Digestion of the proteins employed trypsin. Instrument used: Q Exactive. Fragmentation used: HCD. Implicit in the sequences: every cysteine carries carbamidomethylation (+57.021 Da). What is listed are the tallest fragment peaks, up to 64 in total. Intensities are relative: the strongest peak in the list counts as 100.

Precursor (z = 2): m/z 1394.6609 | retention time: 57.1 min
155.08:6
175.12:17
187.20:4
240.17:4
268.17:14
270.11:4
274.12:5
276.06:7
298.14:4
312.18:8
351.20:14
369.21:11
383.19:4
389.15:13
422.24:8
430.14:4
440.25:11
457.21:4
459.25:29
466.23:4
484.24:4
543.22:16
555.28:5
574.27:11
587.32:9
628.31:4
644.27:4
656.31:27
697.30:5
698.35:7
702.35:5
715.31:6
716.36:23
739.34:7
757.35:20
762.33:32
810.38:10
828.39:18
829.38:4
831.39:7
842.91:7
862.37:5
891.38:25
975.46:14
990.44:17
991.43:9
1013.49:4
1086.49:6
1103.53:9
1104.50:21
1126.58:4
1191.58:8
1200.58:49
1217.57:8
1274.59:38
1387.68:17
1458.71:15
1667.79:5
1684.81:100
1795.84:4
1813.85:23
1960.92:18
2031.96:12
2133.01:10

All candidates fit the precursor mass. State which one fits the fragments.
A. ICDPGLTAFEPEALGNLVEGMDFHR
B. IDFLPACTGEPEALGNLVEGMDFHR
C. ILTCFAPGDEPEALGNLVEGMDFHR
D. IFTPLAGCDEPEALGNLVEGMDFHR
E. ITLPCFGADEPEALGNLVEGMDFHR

Result: A, ICDPGLTAFEPEALGNLVEGMDFHR.

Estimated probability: 99%
Assigned peaks:
m/z 155.08: internal-PG
m/z 175.12: y1
m/z 268.17: internal-PGL
m/z 270.11: internal-DPG
m/z 274.12: b2
m/z 276.06: internal-CD
m/z 298.14: internal-PEA
m/z 312.18: y2
m/z 369.21: internal-PGLT
m/z 383.19: internal-DPGL
m/z 389.15: b3
m/z 430.14: internal-CDPG
m/z 440.25: internal-PGLTA
m/z 459.25: y3
m/z 543.22: b5
m/z 574.27: y4
m/z 587.32: internal-PGLTAF
m/z 628.31: a6
m/z 656.31: b6
m/z 739.34: b7-H2O
m/z 757.35: b7
m/z 762.33: y6
m/z 810.38: b8-H2O
m/z 828.39: b8
m/z 842.91: y15^2+
m/z 891.38: y7
m/z 975.46: b9
m/z 990.44: y8
m/z 1086.49: b10-H2O
m/z 1103.53: y9
m/z 1104.50: b10
m/z 1191.58: y22-H2O^2+
m/z 1200.58: y22^2+
m/z 1217.57: y10
m/z 1274.59: y11
m/z 1387.68: y12
m/z 1458.71: y13
m/z 1684.81: y15
m/z 1795.84: y16-H2O
m/z 1813.85: y16
m/z 1960.92: y17
m/z 2031.96: y18
m/z 2133.01: y19